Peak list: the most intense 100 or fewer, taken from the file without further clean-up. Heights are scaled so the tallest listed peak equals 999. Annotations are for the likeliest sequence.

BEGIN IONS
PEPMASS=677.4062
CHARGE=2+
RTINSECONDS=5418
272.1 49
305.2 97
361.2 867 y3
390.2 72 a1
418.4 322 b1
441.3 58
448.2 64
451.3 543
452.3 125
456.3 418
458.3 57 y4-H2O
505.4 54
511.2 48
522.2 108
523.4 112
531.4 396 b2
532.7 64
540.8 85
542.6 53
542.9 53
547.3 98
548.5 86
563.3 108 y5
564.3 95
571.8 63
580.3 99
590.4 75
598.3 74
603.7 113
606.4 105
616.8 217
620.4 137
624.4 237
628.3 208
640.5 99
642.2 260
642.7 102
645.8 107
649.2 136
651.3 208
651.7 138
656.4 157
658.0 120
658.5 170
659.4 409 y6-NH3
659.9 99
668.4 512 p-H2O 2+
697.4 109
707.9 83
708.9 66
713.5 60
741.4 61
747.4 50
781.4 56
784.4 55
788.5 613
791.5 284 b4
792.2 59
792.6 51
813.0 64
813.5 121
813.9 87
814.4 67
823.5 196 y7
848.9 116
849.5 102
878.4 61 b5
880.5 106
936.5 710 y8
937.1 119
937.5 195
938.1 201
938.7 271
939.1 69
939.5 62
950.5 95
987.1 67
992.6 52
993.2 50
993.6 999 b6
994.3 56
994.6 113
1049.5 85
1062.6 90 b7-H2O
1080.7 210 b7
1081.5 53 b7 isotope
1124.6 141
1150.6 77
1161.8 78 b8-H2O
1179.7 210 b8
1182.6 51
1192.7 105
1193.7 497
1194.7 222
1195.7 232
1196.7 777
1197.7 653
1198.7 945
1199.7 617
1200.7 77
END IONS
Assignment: [+304.2071]-LLFLSDSVR (99%)
Mods: a TMTpro tag on the N-terminus
Molecular formula: C56[13C]7H105N13[15N]2O17
Precursor mass error: -0.7 ppm
Share of listed intensity explained: 30%
Bonds covered: 7 of 8
Measured neutral mass: 1352.798 Da
Order not shown by the fragments: F3-L4

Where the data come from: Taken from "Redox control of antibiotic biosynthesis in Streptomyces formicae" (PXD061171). Species sampled: Streptomyces formicae. Sample details: material: whole-cell biomass; medium: SFM agar; time: 5 days growth. For digestion, trypsin was used. Mass spectrometer: Orbitrap Eclipse. Fragmentation method: CID. Expect fragment mass errors of up to 0.5 m/z.